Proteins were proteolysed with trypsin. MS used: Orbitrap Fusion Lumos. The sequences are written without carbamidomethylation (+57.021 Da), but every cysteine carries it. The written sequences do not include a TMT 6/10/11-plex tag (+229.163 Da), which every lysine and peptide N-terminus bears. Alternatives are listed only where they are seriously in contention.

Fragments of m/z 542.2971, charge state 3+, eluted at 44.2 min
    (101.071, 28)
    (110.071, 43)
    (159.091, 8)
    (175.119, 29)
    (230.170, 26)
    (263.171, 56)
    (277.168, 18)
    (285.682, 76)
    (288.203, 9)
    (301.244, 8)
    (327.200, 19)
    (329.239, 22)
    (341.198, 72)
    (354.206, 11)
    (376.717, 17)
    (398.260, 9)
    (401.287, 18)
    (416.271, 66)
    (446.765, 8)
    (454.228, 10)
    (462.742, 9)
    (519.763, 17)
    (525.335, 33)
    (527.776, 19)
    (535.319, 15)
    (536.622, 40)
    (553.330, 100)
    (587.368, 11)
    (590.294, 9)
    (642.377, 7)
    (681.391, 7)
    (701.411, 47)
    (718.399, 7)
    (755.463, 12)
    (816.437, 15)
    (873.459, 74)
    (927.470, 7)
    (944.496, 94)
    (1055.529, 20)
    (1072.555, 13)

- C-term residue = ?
  R, that is, arginine.

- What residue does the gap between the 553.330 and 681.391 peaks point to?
  The spacing of 128.061 matches glutamine (Q), whose residue mass is 128.059.

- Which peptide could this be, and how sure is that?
  VSHQAGDNWLIR (confidence 0.99)

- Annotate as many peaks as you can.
  immonium Q at 101.071 | immonium H at 110.071 | immonium W at 159.091 | y_1 at 175.119 | whole tag at 230.170 | b_3^2 at 277.168 | y_2 at 288.203 | a_1 at 301.244 | b_1 at 329.239 | b_4^2 at 341.198 | b_5^2 at 376.717 | b_2-H2O at 398.260 | y_3 at 401.287 | b_2 at 416.271 | b_7-NH3^2 at 454.228 | b_7^2 at 462.742 | b_8^2 at 519.763 | a_3 at 525.335 | y_9-H2O^2 at 527.776 | b_3-H2O at 535.319 | p-NH3^3 at 536.622 | b_3 at 553.330 | y_4 at 587.368 | b_4 at 681.391 | y_5 at 701.411 | y_6 at 816.437 | y_7 at 873.459 | y_8-NH3 at 927.470 | y_8 at 944.496 | y_9-NH3 at 1055.529 | y_9 at 1072.555

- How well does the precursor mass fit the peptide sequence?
  The deviation from the calculated m/z of 542.2968 is +0.6 ppm.

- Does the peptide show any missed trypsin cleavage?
  No missed cleavages.